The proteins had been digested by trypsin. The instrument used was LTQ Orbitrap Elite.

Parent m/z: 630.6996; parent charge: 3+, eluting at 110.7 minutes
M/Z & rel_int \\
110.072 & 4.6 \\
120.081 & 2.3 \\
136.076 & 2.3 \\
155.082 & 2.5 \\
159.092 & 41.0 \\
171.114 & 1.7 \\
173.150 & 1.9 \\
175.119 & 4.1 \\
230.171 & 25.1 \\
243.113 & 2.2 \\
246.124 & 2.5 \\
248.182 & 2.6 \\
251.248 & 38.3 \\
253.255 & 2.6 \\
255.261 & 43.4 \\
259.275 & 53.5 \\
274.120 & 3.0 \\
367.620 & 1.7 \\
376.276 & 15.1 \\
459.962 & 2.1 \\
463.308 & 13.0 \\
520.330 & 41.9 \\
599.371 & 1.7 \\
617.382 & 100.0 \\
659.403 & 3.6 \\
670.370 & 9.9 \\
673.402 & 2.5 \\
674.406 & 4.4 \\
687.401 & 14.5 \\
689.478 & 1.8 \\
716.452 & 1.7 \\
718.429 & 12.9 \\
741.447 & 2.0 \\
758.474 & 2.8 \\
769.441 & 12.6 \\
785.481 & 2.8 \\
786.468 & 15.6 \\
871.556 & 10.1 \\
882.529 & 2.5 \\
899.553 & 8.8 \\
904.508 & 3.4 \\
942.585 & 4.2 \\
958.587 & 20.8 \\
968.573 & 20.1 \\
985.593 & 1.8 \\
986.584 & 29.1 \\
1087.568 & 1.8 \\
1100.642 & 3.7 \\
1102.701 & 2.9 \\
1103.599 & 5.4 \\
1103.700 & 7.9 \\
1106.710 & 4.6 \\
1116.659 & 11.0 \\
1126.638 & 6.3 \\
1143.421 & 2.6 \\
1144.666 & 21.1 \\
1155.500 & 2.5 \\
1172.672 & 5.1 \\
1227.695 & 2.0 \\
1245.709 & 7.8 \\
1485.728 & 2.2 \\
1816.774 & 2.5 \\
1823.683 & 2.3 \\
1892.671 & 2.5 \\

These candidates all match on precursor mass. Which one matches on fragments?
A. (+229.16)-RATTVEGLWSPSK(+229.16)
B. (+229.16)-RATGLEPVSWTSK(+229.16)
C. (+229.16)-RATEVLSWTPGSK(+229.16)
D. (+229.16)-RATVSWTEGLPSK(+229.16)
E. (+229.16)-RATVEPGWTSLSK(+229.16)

C

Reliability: 99%
Labelled peaks: y4 at 617.382, y3 at 520.330, imm(W) at 159.092, b7 at 986.584, whole tag at 230.171, a8 at 1144.666, a7 at 958.587, b7-H2O at 968.573, b5 at 786.468, y1 at 376.276, b4 at 687.401, y2 at 463.308, y5 at 718.429, b5-NH3 at 769.441, a6 at 871.556, b4-NH3 at 670.370, b6 at 899.553, b8 at 1172.672, a4 at 659.403, y6 at 904.508, int SW at 274.120, a5 at 758.474, b6-NH3 at 882.529, int PG at 155.082, int SW-CO at 246.124, y4-H2O at 599.371